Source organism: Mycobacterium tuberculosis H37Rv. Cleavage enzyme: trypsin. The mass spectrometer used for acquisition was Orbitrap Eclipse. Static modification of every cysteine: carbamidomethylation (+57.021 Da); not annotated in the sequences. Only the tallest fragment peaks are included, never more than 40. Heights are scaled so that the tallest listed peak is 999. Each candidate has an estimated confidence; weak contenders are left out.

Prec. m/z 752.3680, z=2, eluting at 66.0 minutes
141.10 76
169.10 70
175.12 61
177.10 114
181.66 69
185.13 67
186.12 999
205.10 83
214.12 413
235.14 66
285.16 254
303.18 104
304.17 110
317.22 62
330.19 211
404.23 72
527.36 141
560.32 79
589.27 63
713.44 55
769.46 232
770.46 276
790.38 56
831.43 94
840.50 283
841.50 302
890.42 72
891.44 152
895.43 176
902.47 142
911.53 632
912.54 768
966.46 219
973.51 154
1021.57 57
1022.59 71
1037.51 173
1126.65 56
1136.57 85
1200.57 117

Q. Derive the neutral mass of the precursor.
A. Applying (m/z − 1.00728) × 2 yields 1502.721 Da.

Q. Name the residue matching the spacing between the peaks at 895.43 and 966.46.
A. They sit 71.03 apart, and that matches alanine (A) (residue mass 71.04).

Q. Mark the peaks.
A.
- y1 +R, 175.12
- y3 +GA, 303.18
- y4 +T, 404.23
- y6 +GV, 560.32
- y9 +STM[+15.9949], 895.43
- y10 +A, 966.46
- y11 +A, 1037.51
- y12 +Y, 1200.57
- b2 +GF, 205.10
- b3 +V, 304.17
- y8-H2O, 790.38
- y9-CH4SO, 831.43
- y10-CH4SO, 902.47
- y11-CH4SO, 973.51
- y12-CH4SO, 1136.57
- a2, 177.10

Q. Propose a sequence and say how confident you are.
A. GFVYAASTM[+15.9949]GVTGAR - 99%